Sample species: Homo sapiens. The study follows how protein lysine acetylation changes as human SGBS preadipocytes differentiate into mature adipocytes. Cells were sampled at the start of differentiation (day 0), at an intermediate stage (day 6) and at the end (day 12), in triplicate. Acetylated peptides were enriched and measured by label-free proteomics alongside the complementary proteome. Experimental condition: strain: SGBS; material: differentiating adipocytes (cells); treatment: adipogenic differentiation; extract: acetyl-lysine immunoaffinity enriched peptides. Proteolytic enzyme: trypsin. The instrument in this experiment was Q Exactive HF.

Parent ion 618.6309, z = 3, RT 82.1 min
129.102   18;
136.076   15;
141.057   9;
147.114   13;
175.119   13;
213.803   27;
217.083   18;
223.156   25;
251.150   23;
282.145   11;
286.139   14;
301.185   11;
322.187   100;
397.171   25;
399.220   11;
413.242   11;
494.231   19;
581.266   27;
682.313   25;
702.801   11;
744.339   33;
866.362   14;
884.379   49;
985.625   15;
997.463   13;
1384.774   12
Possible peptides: {"TDLEK[Acetyl]DIISDTSGDFR": "99%"}
Chemical formula: C78H124N20O32 | Backbone bonds with an ion: 9 of 15 | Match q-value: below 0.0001
Fragment annotation:
mz,ion
175.119,y1
217.083,b2
286.139,internal-K[Acetyl]D
322.187,y2
399.220,internal-K[Acetyl]DI
413.242,internal-LEK[Acetyl]
494.231,y4
581.266,y5
682.313,y6
744.339,b6
866.362,y8-H2O
884.379,y8
997.463,y9